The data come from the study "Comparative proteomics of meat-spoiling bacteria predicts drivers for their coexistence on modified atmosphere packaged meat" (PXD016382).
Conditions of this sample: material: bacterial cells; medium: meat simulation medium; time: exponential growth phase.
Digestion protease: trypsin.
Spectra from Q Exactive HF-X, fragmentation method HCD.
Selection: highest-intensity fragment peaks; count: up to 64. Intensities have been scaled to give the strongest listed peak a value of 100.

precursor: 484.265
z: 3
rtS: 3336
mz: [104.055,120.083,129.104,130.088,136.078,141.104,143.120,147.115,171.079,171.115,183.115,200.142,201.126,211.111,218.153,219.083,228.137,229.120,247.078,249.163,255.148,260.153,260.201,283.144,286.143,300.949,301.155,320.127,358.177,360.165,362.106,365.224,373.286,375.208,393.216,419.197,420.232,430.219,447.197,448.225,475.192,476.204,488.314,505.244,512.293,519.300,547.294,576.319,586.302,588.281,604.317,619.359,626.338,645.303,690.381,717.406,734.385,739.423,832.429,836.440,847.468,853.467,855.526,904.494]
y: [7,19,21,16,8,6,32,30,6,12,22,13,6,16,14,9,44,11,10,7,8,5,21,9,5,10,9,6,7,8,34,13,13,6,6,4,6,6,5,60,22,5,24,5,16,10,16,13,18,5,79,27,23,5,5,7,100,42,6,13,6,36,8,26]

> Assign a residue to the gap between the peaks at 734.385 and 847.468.
Observed difference: 113.083. Matching residue: leucine or isoleucine (L/I). Residue mass: 113.084.

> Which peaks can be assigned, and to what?
147.115 -> y(1) +K, 260.201 -> y(2) +L, 373.286 -> y(3) +L, 488.314 -> y(4) +D, 619.359 -> y(5) +M, 734.385 -> y(6) +D, 847.468 -> y(7) +I, 904.494 -> y(8) +G, 301.155 -> b(3) +KGD, 448.225 -> b(4) +F, 547.294 -> b(5) +V, 604.317 -> b(6) +G, 717.406 -> b(7) +I, 832.429 -> b(8) +D, 129.104 -> y(1)-H2O, 130.088 -> y(1)-NH3, 283.144 -> b(3)-H2O, 430.219 -> b(4)-H2O, 586.302 -> b(6)-H2O, 420.232 -> a(4), 519.300 -> a(5), 576.319 -> a(6), 143.120 -> int. GI-CO, 171.115 -> int. GI, 201.126 -> int. ID-CO, 219.083 -> int. DM-CO, 229.120 -> int. ID, 247.078 -> int. DM, 286.143 -> int. GID, 320.127 -> int. GDF, 360.165 -> int. IDM, 362.106 -> int. DMD, 419.197 -> int. GDFV, 475.192 -> int. IDMD, 104.055 -> imm M, 120.083 -> imm F

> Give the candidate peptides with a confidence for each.
KGDFVGIDMDLLK [99%]

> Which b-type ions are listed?
b3, b4, b5, b6, b7 and b8.

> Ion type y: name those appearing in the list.
y1, y2, y3, y4, y5, y6, y7 and y8.